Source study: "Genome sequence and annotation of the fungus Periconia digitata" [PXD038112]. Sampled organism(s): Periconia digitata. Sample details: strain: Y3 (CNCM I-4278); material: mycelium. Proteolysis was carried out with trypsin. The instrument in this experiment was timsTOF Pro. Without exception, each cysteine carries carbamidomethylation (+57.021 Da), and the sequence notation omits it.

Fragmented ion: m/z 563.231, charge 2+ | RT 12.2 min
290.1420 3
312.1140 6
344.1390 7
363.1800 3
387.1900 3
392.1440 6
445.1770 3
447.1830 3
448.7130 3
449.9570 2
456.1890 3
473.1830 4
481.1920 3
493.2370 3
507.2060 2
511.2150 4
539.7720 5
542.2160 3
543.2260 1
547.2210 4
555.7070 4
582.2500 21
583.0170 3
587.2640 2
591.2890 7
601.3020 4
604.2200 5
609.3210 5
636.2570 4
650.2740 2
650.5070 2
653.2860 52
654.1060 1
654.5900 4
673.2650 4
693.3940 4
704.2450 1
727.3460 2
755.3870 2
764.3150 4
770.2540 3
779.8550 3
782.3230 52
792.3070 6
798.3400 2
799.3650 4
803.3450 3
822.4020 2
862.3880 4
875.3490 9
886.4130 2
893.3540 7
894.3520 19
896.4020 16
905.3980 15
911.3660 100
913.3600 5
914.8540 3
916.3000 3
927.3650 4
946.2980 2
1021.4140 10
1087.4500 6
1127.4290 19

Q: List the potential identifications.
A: DVEEAEYDR (confidence 0.99)

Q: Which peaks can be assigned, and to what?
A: 290.1420 (y2), 344.1390 (b3), 447.1830 (y7-H2O^2), 456.1890 (y7^2), 473.1830 (b4), 582.2500 (y4), 636.2570 (y5-NH3), 653.2860 (y5), 673.2650 (b6), 764.3150 (y6-H2O), 782.3230 (y6), 893.3540 (y7-H2O), 894.3520 (y7-NH3), 911.3660 (y7)

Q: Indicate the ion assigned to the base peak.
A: mz=911.3660; ion=y7; description=the last 7 residues (EEAEYDR), charge 1+